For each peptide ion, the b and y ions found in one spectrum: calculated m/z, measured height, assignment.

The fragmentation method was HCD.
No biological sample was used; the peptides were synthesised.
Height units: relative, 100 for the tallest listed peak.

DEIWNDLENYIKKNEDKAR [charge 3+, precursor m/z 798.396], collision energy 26
245.077	65	b2
358.161	30	b3
374.251	5	y3
494.780	3	y8^2+
544.240	8	b4
689.875	5	y11^2+
732.363	3	y6
754.397	14	y12^2+
810.939	16	y13^2+
860.458	3	y7
868.452	22	y14^2+
925.474	70	y15^2+
1018.513	100	y16^2+
1075.055	16	y17^2+

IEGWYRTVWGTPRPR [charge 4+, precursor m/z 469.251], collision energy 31
175.119	1	y1
243.134	6	b2
263.166	2	y4^2+
435.241	3	y7^2+
463.590	3	y11^3+
525.326	2	y4
525.616	3	y12^3+
535.299	3	y9^2+
544.623	100	y13^3+
587.638	98	y14^3+

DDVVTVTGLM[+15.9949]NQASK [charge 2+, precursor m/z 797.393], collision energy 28
147.113	5	y1
231.061	17	b2
234.145	13	y2
305.182	9	y3
330.130	99	b3
429.198	23	b4
433.241	4	y4
483.240	6	y9^2+
530.246	21	b5
532.774	3	y10^2+
547.283	14	y5
583.298	5	y11^2+
629.314	5	b6
632.832	3	y12^2+
694.319	14	y6
730.362	5	b7
807.403	11	y7
864.424	62	y8
965.472	100	y9
1047.503	3	b10
1064.541	32	y10
1165.588	70	y11
1264.657	15	y12

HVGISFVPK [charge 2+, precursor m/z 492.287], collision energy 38
147.113	44	y1
237.135	36	b2
244.166	100	y2
294.156	13	b3
343.234	5	y3
407.240	10	b4
494.272	15	b5
641.341	37	b6
740.409	12	b7
747.440	4	y7

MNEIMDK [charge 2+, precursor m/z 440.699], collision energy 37
147.113	59	y1
246.091	23	b2
262.140	100	y2
375.133	10	b3
375.179	4	y6^2+
393.180	98	y3
506.264	29	y4
635.307	12	y5
749.350	19	y6

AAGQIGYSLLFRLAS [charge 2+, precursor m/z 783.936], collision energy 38
143.081	71	b2
177.087	2	y2
200.103	18	b3
328.162	56	b4
441.246	7	b5
446.272	16	y4
498.267	2	b6
593.341	22	y5
706.425	18	y6
819.509	15	y7
906.541	36	y8
1069.604	20	y9
1126.625	100	y10
1239.710	36	y11
1424.790	4	y13

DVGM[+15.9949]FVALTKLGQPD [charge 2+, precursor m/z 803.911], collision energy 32
134.045	2	y1
215.103	6	b2
231.098	100	y2
272.124	30	b3
359.156	1	y3
419.159	27	b4
529.262	1	y5
566.228	14	b5
657.357	15	y6
665.296	7	b6
736.333	5	b7
758.404	19	y7
849.417	3	b8
871.488	13	y8
942.525	32	y9
950.465	2	b9
1041.594	11	y10
1188.662	9	y11
1191.644	2	b11
1248.666	2	b12
1376.724	5	b13

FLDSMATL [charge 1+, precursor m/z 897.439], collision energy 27
261.160	20	b2
304.187	11	y3
376.187	66	b3
435.227	22	y4
463.219	57	b4
594.259	75	b5
637.286	39	y6
665.296	100	b6
766.344	66	b7

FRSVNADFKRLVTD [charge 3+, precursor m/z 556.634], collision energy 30
134.045	11	y1
235.092	37	y2
302.664	7	b5^2+
304.177	3	b2
338.182	4	b6^2+
366.224	6	y6^2+
391.209	2	b3
395.696	5	b7^2+
439.758	100	y7^2+
490.277	10	b4
497.272	8	y8^2+
532.790	5	y9^2+
533.277	4	b9^2+
589.812	2	y10^2+
603.346	17	y5
604.320	20	b5
611.328	11	b10^2+
667.870	13	b11^2+
675.357	10	b6
682.862	7	y12^2+
717.404	39	b12^2+
731.441	15	y6
767.928	4	b13^2+
790.384	84	b7
878.509	11	y7
937.453	4	b8
993.536	5	y8
1064.573	2	y9

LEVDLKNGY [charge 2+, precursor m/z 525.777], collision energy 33
182.081	9	y1
239.103	6	y2
243.134	100	b2
342.202	3	b3
353.146	6	y3
457.229	6	b4
481.241	31	y4
570.313	16	b5
594.325	30	y5
709.352	29	y6
808.420	38	y7
812.451	1	b7
937.463	10	y8

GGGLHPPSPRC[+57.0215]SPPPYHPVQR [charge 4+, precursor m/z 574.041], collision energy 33
115.050	2	b2
175.119	12	y1
250.153	13	y4^2+
285.156	2	b4
303.178	3	y2
318.682	11	y5^2+
401.861	5	b12^3+
402.246	6	y3
422.215	35	b5
434.212	4	b13^3+
497.267	4	y8^2+
498.586	3	y12^3+
498.914	3	b15^3+
499.299	100	y4
519.267	3	b6
589.309	2	y10^2+
592.298	11	y15^3+
598.955	4	b17^3+
602.288	31	b12^2+
624.649	64	y16^3+
636.358	14	y5
650.814	4	b13^2+
664.328	5	b19^3+
670.336	2	y17^3+
699.341	12	b14^2+
747.375	9	y12^2+
747.867	14	b15^2+
795.902	2	y13^2+
799.421	5	y6
829.399	33	b16^2+
839.418	4	y14^2+
887.944	16	y15^2+
896.474	14	y7
897.928	2	b17^2+
936.470	7	y16^2+
993.526	3	y8

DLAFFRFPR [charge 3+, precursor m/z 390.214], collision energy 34
175.119	14	y1
229.118	6	b2
272.172	4	y2
361.708	7	y5^2+
419.240	6	y3
435.243	21	y6^2+
470.761	100	y7^2+
527.303	16	y8^2+